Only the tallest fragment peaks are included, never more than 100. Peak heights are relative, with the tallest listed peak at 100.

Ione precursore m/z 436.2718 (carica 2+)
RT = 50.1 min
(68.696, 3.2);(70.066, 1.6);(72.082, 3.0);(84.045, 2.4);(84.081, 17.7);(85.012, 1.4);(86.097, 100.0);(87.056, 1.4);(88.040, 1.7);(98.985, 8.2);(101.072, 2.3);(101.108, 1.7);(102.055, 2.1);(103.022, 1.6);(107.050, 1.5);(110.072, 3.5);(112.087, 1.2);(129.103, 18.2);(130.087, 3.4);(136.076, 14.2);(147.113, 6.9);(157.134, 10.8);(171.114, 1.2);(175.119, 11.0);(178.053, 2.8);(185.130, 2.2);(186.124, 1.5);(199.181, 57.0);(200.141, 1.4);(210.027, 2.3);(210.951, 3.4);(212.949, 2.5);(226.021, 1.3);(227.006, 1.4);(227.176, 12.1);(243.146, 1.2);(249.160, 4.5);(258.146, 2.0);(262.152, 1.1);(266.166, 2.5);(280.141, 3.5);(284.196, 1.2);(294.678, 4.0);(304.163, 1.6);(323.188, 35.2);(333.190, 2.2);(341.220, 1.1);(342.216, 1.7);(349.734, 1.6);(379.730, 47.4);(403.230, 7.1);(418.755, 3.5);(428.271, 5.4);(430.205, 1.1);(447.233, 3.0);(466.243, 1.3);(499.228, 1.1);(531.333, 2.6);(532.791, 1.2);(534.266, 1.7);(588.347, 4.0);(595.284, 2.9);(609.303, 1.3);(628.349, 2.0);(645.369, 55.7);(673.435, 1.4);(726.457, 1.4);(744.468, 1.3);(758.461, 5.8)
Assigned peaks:
175.12: y1 +R
304.16: y2 +E
403.23: y3 +V
266.17: y4²⁺ +K
588.35: y5 +G
294.68: y5²⁺
645.37: y6 +G
323.19: y6²⁺
379.73: y7²⁺ +L
227.18: b2 +LL
284.20: b3 +G
341.22: b4 +G
628.35: y6-NH3
199.18: a2
171.11: LG internal
186.12: GK internal
243.15: GGK internal
342.22: GGKV internal
72.08: imm V
84.05: imm E-H2O
84.08: imm K-NH3
86.10: imm L/I
101.11: imm K
102.06: imm E
112.09: imm R-NH3
Peptide call: LLGGKVER [99%]
Chemical formula: C38H70N12O11
Monoisotopic mass: 870.5287 Da
Error: +0.4 ppm
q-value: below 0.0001
Protein match: GMP synthase [glutamine-hydrolyzing] (guaA, P64296)
Position in protein: 95-102
Taxon: Staphylococcus aureus
Stretches of unproven order: none

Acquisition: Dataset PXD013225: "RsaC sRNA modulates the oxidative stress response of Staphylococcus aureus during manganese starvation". The specimen is from Staphylococcus aureus. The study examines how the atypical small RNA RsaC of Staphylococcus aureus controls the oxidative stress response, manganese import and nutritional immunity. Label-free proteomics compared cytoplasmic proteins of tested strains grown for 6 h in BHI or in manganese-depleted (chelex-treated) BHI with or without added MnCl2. The sample: material: cytoplasmic proteins; method: label-free nanoLC-MS/MS. The sample was digested using trypsin.